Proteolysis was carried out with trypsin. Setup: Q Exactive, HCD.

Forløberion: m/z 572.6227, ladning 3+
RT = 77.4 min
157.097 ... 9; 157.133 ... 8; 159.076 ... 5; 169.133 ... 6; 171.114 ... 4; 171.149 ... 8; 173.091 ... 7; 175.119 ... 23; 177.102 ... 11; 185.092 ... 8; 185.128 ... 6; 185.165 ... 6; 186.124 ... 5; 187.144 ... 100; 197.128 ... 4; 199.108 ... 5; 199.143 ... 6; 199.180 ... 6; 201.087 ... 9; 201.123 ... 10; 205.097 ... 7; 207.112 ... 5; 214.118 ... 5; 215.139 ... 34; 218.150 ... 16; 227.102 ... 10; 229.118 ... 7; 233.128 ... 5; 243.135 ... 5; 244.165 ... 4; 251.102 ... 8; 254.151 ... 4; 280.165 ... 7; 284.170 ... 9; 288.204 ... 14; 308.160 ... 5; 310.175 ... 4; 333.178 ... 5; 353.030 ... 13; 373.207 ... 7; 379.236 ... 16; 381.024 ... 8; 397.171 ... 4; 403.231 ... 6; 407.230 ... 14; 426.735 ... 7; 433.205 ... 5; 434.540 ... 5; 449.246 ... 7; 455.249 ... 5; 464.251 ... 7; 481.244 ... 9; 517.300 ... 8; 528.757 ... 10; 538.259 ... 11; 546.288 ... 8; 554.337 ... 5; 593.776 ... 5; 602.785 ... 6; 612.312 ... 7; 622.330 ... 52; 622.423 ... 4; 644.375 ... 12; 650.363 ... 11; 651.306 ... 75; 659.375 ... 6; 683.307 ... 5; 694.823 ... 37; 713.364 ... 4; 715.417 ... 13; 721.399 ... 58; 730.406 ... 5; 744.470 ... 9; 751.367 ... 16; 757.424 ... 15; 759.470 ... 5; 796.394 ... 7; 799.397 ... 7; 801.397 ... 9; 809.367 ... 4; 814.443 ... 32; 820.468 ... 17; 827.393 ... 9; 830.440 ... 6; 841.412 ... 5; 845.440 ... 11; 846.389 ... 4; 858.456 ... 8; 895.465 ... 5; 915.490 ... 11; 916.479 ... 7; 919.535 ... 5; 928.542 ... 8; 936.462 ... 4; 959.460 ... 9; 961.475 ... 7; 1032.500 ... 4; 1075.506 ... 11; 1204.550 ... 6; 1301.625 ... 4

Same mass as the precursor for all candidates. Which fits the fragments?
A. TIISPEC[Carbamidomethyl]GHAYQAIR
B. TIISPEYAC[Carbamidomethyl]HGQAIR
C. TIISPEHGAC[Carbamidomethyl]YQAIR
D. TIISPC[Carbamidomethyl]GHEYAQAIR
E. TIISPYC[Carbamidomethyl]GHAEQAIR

Candidate A. b and y ions matched in the spectrum: 14 for A, 12 for B, 12 for C, 10 for D and 9 for E.

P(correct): 0.99
Fragment annotation: 157.097 is SP-28 internal, 157.133 is AI-28 internal, 175.119 is y1, 185.092 is SP internal, 185.128 is AI internal, 187.144 is a2, 197.128 is b2-18, 199.108 is PE-28 internal, 201.123 is IS internal, 215.139 is b2, 227.102 is PE internal, 288.204 is y2, 538.259 is y9^2, 593.776 is y10-18^2, 602.785 is y10^2, 650.363 is y5, 651.306 is y11^2, 694.823 is y12^2, 721.399 is y6, 751.367 is y13^2, 799.397 is y14-17^2, 858.456 is y7, 915.490 is y8, 1075.506 is y9, 1204.550 is y10